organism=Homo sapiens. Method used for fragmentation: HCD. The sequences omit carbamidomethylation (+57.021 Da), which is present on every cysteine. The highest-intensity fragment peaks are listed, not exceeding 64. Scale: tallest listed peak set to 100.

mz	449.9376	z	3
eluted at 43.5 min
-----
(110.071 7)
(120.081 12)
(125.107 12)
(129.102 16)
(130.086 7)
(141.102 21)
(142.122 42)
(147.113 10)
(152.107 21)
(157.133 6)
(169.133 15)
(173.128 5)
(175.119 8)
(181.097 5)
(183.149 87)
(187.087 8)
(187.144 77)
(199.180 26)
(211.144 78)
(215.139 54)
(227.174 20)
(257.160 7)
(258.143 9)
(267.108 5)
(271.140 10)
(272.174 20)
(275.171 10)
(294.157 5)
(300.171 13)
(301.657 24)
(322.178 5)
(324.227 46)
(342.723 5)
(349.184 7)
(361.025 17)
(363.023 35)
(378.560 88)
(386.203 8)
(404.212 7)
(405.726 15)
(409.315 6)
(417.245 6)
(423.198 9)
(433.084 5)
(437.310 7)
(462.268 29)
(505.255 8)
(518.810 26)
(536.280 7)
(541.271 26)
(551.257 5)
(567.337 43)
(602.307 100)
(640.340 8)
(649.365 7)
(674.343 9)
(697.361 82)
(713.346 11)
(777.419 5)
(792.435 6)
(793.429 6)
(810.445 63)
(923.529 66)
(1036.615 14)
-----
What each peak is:
- y10+++, 378.560
- int PL-CO, 183.149
- y6, 697.361
- int PL, 211.144
- a2, 187.144
- y8, 923.529
- y7, 810.445
- b2, 215.139
- int PLL, 324.227
- y10++, 567.337
- y8++, 462.268
- int LL-CO, 199.180
- y4, 541.271
- y9++, 518.810
- int LL, 227.174
- y1-H2O, 129.102
- y7++, 405.726
- y9, 1036.615
- y4++, 271.140
- y1, 147.113
- y2, 275.171
- int GVHE, 423.198
- y2-NH3, 258.143
- y3-H2O, 386.203
- y5, 640.340
- y6++, 349.184
- int PLLL, 437.310
- y2-H2O, 257.160
- y3, 404.212
- y1-NH3, 130.086
- immonium H, 110.071
- y7-H2O, 792.435
- int GVH, 294.157
- int HE, 267.108
Candidate sequences:
1. LTPLLLGVHEQK [99%]
Error: -0.9 ppm
Explained intensity: 69%
Precursor neutral mass: 1346.791 Da